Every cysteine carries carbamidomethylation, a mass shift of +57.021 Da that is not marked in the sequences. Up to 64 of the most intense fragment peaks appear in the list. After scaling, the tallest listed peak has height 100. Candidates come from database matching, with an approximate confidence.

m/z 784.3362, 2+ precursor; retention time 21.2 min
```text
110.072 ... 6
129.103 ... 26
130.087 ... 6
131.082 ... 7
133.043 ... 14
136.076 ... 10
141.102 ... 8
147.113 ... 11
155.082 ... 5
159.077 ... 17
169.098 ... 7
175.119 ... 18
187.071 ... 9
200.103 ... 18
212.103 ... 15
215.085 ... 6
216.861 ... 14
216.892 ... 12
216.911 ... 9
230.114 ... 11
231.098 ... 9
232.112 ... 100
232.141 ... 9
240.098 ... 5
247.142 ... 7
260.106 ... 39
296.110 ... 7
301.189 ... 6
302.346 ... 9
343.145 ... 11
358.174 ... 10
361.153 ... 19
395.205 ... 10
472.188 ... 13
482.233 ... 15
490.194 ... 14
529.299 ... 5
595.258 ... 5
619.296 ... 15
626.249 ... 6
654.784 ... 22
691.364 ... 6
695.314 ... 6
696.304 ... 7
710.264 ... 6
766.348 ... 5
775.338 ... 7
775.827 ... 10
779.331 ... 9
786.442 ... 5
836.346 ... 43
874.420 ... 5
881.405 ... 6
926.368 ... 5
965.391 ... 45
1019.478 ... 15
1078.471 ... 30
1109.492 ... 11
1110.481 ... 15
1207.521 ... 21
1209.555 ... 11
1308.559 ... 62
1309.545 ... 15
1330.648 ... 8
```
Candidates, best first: {"CVTELEGCHSYGR": 0.99}
Modified residues: only the fixed ones | Elemental formula: C63H98N20O23S2 | Precursor mass error: +1.5 ppm | Matched intensity: 64% | Bond coverage: 11 of 12 | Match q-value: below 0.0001 | Measured neutral mass: 1566.658 Da | Order not fixed by the main ion series: C1-V2
Ions assigned:
H immonium	110.072
a_1	133.043
Y immonium	136.076
internal EG-CO	159.077
y_1	175.119
internal EG	187.071
internal TE	231.098
a_2	232.112
y_2	232.141
b_2	260.106
b_3-H2O	343.145
b_3	361.153
y_3	395.205
b_4-H2O	472.188
y_4	482.233
b_4	490.194
y_10-H2O^2	595.258
y_5	619.296
y_11^2	654.784
y_12-H2O^2	695.314
precursor-H2O^2	775.338
precursor-NH3^2	775.827
y_6	779.331
y_7	836.346
y_8	965.391
y_9	1078.471
y_10	1207.521
y_11	1308.559

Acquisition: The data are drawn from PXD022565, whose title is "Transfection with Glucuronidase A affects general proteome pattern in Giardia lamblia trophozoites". The biological source of the sample is Giardia duodenalis assemblage B. Conditions of this sample: strain: WBC6; material: trophozoites; genotype: wild type (untransfected); medium: modified TYI-S-33. Enzyme: trypsin. Note that the data were acquired on Q Exactive HF with HCD fragmentation.